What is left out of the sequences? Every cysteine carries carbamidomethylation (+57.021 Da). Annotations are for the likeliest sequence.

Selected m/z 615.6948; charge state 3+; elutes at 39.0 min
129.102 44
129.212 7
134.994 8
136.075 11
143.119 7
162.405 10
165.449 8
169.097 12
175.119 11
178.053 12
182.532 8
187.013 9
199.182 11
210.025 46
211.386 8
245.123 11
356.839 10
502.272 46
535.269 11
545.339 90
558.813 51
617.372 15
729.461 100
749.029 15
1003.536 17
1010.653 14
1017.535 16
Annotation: 129.102 (a2) | 169.097 (internal-PA) | 175.119 (y1) | 245.123 (y2-NH3) | 502.272 (b10²⁺) | 545.339 (y5) | 558.813 (b11²⁺) | 729.461 (y7) | 1003.536 (b10) | 1010.653 (y10)
Potential peptides:
1. VGQKHGLDPAIIAGIISR: 0.90
Monoisotopic mass: 1844.0632 Da | Mass error: -0.3 ppm | Explained intensity: 65% | Backbone bonds with an ion: 5 of 17 | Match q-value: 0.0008

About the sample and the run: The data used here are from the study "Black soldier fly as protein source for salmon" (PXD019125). Biological source: Salmo salar. Sample conditions: material: skin mucus; time: 7 weeks of feeding. Proteolysis was carried out with trypsin. For these measurements the instrument was Q Exactive and fragmentation was done by HCD.